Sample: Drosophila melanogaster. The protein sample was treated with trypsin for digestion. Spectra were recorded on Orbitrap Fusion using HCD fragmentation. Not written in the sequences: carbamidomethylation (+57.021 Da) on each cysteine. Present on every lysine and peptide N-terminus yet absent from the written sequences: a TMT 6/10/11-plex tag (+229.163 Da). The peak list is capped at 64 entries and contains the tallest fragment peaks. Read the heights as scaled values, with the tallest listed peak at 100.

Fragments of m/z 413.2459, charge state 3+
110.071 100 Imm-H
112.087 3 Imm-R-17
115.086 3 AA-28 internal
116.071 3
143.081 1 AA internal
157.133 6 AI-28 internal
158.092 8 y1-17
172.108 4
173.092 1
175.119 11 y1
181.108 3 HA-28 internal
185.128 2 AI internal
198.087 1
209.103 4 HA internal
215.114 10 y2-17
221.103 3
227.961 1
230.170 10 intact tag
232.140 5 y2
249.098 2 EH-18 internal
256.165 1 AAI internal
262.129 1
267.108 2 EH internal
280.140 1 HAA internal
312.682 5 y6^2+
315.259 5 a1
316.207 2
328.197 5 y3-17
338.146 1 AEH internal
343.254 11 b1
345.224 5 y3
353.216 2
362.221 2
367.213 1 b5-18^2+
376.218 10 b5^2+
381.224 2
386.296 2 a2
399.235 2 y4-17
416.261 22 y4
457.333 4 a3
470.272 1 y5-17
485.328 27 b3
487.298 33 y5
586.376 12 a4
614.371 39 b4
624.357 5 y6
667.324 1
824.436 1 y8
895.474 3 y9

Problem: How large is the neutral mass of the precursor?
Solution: 1236.716 Da, the result of (m/z minus 1.00728) times 3.

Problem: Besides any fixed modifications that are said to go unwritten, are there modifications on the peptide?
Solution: No.

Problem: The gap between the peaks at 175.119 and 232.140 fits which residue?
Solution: Measured gap 57.021 versus residue mass 57.021: a match to glycine (G).

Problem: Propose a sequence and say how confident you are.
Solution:
1) IAAEHAAIGR	99%

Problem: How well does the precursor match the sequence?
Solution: theoretical_mz=413.2453; error=+1.4 ppm.

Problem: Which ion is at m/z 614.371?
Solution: Identity of m/z 614.371: b4 - the first 4 residues (IAAE), charge 1+.

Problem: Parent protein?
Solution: Cuticular protein 57A, isoform A (Cpr57A, Q7K5J8), residues 150 to 159.